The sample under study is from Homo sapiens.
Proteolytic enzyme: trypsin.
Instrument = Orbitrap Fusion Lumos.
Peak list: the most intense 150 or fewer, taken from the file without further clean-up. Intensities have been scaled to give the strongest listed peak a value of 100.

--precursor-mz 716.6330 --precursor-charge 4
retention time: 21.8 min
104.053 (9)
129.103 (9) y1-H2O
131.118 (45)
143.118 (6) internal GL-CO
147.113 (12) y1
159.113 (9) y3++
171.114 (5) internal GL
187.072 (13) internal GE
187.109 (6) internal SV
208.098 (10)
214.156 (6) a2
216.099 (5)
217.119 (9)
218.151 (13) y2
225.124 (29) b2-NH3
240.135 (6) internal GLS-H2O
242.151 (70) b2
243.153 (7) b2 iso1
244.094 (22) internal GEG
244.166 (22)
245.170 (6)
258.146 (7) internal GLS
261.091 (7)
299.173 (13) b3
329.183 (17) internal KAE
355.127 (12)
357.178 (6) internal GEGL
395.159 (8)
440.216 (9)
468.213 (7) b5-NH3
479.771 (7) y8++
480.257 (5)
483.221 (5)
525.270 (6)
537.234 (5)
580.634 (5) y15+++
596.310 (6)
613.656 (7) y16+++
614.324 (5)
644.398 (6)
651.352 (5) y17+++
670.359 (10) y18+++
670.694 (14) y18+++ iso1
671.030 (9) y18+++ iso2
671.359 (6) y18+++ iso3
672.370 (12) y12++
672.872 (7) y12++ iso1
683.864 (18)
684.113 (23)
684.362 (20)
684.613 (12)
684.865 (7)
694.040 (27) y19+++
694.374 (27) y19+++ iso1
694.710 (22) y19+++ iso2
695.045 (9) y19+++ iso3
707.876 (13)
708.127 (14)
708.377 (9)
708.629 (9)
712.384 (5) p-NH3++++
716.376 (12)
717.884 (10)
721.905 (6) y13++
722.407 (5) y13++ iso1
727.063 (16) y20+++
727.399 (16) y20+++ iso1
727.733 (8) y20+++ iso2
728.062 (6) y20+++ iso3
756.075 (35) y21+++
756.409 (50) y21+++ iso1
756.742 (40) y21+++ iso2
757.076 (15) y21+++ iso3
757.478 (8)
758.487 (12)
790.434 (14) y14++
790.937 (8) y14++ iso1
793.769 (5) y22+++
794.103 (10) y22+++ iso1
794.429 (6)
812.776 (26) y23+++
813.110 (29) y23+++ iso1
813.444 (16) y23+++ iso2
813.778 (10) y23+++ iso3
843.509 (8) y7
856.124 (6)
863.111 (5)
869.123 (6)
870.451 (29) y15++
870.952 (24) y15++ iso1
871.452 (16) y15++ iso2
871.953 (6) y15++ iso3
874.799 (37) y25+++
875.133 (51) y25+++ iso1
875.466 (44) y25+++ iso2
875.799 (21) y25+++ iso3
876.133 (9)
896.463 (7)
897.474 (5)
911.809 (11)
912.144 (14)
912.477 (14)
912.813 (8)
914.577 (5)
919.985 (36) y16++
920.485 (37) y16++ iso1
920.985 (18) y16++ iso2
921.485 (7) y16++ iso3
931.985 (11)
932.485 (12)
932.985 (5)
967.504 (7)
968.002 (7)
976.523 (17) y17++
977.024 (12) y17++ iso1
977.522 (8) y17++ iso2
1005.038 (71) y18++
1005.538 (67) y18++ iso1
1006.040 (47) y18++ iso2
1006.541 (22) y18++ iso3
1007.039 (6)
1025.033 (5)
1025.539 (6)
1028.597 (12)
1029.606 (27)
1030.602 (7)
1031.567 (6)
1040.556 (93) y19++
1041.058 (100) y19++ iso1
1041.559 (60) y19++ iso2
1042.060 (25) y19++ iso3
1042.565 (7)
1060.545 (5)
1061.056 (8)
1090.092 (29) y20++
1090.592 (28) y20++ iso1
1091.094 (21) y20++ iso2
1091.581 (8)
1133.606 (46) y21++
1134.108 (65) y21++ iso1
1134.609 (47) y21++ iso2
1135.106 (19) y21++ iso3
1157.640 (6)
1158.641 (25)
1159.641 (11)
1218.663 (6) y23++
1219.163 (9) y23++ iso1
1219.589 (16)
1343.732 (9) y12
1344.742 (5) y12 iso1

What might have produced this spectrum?
1) LQGEGLSVAGIVC(cam)HVGKAEDREQLVAK, probability 99%

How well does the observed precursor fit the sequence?
The m/z calculates to 716.6328, so the error is +0.3 ppm.

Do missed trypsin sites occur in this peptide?
The chain stayed uncut after K17 and R21, which makes 2.